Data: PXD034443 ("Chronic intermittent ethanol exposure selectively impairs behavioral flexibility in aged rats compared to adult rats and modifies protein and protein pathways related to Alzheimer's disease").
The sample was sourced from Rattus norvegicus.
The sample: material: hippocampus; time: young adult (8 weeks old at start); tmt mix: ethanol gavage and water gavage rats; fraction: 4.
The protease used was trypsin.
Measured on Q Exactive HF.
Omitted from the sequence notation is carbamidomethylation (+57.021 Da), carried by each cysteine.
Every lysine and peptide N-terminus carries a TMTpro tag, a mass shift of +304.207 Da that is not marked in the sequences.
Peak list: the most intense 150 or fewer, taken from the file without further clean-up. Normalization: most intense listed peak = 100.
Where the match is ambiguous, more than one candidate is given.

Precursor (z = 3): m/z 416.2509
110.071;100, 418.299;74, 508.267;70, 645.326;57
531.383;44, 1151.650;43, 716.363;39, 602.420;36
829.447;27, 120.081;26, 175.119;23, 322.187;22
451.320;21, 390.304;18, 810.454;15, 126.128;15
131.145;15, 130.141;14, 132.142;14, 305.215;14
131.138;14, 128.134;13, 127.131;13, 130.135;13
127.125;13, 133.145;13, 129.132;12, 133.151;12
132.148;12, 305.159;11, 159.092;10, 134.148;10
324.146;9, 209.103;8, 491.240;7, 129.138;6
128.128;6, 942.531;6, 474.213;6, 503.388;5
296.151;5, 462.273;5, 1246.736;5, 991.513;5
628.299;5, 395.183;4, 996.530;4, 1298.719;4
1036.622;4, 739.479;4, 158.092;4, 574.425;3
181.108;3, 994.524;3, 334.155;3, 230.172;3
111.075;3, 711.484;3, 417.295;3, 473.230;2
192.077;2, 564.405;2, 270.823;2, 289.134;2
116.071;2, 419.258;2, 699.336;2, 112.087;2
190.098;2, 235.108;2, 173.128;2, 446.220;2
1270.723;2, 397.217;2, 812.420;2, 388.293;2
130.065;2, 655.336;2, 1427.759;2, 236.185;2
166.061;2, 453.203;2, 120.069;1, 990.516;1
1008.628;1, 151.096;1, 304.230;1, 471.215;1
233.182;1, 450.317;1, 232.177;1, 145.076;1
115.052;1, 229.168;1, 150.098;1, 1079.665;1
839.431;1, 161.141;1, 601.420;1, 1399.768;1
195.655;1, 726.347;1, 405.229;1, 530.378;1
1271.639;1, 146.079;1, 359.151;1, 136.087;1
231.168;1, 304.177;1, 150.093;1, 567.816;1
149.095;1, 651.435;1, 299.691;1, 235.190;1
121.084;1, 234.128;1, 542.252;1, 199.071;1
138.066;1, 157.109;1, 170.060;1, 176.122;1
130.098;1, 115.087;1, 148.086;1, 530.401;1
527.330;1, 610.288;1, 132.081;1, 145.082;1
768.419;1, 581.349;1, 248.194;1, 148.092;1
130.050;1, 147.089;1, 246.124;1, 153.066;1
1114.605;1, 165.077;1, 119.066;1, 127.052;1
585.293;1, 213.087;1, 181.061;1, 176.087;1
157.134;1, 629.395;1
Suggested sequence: LIAHWFR (very high)
Elemental formula: C55[13C]7H92N14[15N]2O11
Theoretical neutral mass: 1245.7307 Da
Mass error: +0.1 ppm
Bond coverage: 6 of 6
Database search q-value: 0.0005
Order not fixed by the main ion series: none
Fragment matches:
- Imm-H, 110.071
- Imm-H isotope, 111.075
- Imm-R-NH3, 112.087
- Imm-F, 120.081
- Imm-F isotope, 121.084
- reporter ion, 126.128
- reporter ion, 127.125
- reporter ion, 127.131
- reporter ion, 128.128
- reporter ion, 128.134
- reporter ion, 129.132
- reporter ion, 129.138
- reporter ion, 130.135
- reporter ion, 130.141
- reporter ion, 131.138
- reporter ion, 131.145
- reporter ion, 132.142
- reporter ion, 132.148
- reporter ion, 133.145
- reporter ion, 133.151
- reporter ion, 134.148
- y1-H2O, 157.109
- y1-NH3, 158.092
- Imm-W, 159.092
- y1, 175.119
- y1 isotope, 176.122
- int(AH-CO), 181.108
- int(AH), 209.103
- y3-NH3++, 246.124
- int(HW-CO), 296.151
- y2-H2O, 304.177
- y2-NH3, 305.159
- cleaved tag, 305.215
- y2, 322.187
- int(HW), 324.146
- int(WF), 334.155
- a1, 390.304
- int(AHW), 395.183
- b1, 418.299
- int(HWF), 471.215
- y3-NH3, 491.240
- a2, 503.388
- y3, 508.267
- b2, 531.383
- int(AHWF), 542.252
- a3, 574.425
- b3, 602.420
- y4-NH3, 628.299
- y4, 645.326
- y5-NH3, 699.336
- a4, 711.484
- y5, 716.363
- b4, 739.479
- y6-NH3, 812.420
- y6, 829.447
- precursor, 1246.736